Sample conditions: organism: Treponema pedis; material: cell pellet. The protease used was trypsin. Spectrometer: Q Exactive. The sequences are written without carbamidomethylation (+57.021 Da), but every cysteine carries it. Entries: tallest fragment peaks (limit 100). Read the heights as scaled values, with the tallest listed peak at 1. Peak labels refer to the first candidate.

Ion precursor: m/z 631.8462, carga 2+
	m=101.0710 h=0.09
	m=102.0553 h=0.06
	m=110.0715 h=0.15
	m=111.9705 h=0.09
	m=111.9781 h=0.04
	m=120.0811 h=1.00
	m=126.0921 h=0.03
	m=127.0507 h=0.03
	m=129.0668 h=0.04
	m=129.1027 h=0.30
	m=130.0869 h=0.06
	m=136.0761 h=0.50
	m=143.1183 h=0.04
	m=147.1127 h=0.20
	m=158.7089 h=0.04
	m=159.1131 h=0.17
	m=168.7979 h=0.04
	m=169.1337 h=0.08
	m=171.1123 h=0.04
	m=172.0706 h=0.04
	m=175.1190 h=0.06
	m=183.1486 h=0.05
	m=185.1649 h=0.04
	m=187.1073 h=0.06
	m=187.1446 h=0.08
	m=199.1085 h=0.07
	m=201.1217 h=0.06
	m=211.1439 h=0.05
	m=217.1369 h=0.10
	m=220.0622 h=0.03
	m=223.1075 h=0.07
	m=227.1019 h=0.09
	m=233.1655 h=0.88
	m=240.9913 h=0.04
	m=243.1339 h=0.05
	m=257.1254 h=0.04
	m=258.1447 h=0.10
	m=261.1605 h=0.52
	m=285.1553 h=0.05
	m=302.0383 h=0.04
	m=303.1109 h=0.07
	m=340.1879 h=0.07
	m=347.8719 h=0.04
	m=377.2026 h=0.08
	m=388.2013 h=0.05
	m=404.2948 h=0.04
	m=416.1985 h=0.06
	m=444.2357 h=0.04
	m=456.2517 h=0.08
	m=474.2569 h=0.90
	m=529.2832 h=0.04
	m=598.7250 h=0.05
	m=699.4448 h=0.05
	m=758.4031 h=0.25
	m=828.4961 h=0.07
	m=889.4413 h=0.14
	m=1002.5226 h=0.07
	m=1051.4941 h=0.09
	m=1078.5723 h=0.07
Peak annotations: imm(E) at 102.0553; imm(F) at 120.0811; y1-H2O+ at 129.1027; y1-NH3+ at 130.0869; y1+ at 147.1127; internal PT-CO at 171.1123; internal GN at 172.0706; internal IP-CO at 183.1486; internal PT at 199.1085; internal IP at 211.1439; a2+ at 233.1655; y2-H2O+ at 258.1447; b2+ at 261.1605; internal GNI at 285.1553; internal MGN at 303.1109; y3+ at 377.2026; internal LMGN at 416.1985; y4-H2O+ at 456.2517; y4+ at 474.2569; y7+ at 758.4031; y8+ at 889.4413; y9+ at 1002.5226
Proposed peptides:
1. IFLMGNIPTEK - 0.99
Molecular formula: C58H95N13O16S
Theoretical neutral mass: 1261.6740 Da
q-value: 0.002
Order taken from the database: I1-F2, G5-I7, T9-E10